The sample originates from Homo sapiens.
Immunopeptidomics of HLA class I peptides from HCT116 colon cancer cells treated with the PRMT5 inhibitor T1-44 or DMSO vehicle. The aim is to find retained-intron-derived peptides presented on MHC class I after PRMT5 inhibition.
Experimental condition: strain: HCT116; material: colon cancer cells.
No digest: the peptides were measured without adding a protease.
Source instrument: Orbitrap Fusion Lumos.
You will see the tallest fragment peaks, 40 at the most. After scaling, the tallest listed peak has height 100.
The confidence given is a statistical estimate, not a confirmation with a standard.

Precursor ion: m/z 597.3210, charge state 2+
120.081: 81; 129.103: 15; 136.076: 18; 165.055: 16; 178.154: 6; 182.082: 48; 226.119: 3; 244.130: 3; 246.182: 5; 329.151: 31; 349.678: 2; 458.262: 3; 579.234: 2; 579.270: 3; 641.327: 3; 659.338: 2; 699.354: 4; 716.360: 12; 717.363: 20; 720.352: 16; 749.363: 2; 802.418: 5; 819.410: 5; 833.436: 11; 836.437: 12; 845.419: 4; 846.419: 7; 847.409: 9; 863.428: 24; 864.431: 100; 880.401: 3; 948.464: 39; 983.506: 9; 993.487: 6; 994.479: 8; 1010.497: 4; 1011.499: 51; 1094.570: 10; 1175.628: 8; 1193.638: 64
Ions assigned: [(246.182, "y2+"), (720.352, "b6+"), (833.436, "b7+"), (948.464, "b8+"), (1193.638, "parent+"), (120.081, "F immonium")]
ID: RMFIGDLDKV, probability 90%
Modified residues: none | Theoretical neutral mass: 1192.6274 Da | Precursor error: +0.0 ppm | Matched intensity: 32% | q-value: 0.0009 | Order taken from the database: R1-D6, K9-V10